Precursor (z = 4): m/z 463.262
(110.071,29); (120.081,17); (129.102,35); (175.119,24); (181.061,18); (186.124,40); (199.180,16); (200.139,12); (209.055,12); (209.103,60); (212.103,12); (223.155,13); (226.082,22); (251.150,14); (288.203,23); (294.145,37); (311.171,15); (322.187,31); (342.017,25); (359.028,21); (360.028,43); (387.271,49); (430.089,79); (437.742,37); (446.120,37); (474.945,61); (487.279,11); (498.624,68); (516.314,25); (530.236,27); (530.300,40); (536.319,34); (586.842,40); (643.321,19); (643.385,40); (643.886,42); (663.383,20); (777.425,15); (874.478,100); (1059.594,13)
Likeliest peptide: ENIAHLIGKPNFEVIR
Est. probability: 99%
Next best: -
PTMs: none; Calculated mass: 1849.0210 Da; Matched intensity: 68%; Bond coverage: 13 of 15; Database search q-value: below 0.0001; Protein match: UDP-glucuronate decarboxylase (CHLRE_03g169400v5, A8IEW6); Protein positions: 57-72; Neutral mass: 1849.019 Da; Residues whose order the peaks leave open: E1-N2, G8-K9
Peak labels: 175.119 (y1) | 288.203 (y2) | 387.271 (y3) | 516.314 (y4) | 663.383 (y5) | 777.425 (y6) | 874.478 (y7) | 437.742 (y7^2) | 1059.594 (y9) | 530.300 (y9^2) | 586.842 (y10^2) | 643.385 (y11^2) | 474.945 (y12^3) | 498.624 (y13^3) | 536.319 (y14^3) | 226.082 (b2-H2O) | 186.124 (GK internal) | 209.103 (AH internal) | 212.103 (PN internal) | 223.155 (HL-CO internal) | 251.150 (HL internal) | 322.187 (IAH internal) | 110.071 (immonium H) | 120.081 (immonium F) | 643.886 (y11^2+i)

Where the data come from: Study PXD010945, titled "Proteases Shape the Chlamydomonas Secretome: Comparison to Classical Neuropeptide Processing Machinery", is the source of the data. Sample species: Chlamydomonas reinhardtii. Conditions of this sample: material: soluble secretome of mating gametes; extract: SDS-PAGE gel slice, tryptic digest. Digestion enzyme: trypsin. Spectrometer: Orbitrap Fusion.